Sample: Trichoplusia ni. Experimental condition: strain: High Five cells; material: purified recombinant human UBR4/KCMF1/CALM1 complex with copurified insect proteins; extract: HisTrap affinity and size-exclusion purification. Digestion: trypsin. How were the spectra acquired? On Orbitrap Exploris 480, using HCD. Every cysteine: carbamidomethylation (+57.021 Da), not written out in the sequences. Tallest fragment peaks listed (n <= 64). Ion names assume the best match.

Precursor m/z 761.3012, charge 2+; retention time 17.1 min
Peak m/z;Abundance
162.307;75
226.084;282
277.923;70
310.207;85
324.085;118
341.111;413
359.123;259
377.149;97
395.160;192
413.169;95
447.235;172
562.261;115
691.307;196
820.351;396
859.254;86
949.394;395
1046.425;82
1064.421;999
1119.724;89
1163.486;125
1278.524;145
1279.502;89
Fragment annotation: 226.084 = b2-H2O+; 341.111 = b3-H2O+; 359.123 = b3+; 447.235 = y4+; 562.261 = y5+; 691.307 = y6+; 820.351 = y7+; 949.394 = y8+; 1064.421 = y9+; 1163.486 = y10+; 1278.524 = y11+
Candidates, best first: {"ENDVDEEEDNASR": 0.99}
Molecular formula: C57H88N18O31
Intensity explained: 76%
Backbone bonds with an ion: 8 of 12
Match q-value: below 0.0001
Protein match: SWI/SNF complex subunit SMARCC2 (LOC113499562, A0A7E5W5W6)
Order not shown by the fragments: E1-N2, N10-R13